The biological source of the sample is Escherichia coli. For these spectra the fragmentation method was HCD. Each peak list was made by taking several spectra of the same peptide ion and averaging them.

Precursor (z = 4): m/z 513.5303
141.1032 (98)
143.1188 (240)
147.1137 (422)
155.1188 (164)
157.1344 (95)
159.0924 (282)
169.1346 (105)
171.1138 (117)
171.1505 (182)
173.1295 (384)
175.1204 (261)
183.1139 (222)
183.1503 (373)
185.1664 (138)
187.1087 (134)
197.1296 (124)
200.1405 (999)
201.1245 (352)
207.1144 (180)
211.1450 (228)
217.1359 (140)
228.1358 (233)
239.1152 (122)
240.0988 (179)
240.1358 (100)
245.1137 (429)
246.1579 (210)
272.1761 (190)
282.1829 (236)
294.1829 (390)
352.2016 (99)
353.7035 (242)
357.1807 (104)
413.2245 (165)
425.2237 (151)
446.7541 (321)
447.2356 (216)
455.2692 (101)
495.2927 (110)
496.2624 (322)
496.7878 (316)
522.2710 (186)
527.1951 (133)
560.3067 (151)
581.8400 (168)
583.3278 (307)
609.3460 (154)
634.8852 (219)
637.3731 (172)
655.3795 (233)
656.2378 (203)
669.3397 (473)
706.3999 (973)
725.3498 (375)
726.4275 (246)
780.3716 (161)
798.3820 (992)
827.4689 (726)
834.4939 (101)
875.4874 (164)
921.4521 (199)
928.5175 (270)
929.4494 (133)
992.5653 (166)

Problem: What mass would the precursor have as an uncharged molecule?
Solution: Neutral mass: 2050.092 Da; formula: (m/z − 1.00728) × 4.

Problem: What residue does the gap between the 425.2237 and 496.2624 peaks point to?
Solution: The residue matching the gap of 71.0387 is alanine (A), residue mass 71.0371.

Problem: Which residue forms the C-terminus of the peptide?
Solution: K (lysine).

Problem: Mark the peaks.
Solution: 706.3999 y6, 147.1137 y1, 294.1829 y2, 725.3498 b6-17, 496.2624 y4, 496.7878 y9^2, 353.7035 y6^2, 282.1829 internal-PIA, 655.3795 y12^2, 240.0988 b2-17, 581.8400 y11^2, 992.5653 y9, 413.2245 internal-PIAM, 609.3460 y5, 425.2237 y3, 929.4494 b8-17, 239.1152 b2-18, 834.4939 y7, 352.2016 b3-18

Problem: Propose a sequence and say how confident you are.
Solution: QQLKEDFGISAKPIAMFK
Conf.: almost certain, 99%

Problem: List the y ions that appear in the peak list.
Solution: y1, y2, y3, y4, y5, y6, y7, y9, y11 and y12.

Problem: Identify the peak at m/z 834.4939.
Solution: m/z 834.4939 = y7; the last 7 residues (KPIAMFK), charge 1+.

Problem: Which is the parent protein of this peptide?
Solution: Uncharacterized protein YeaC (yeaC, P76231), residues 73 to 90.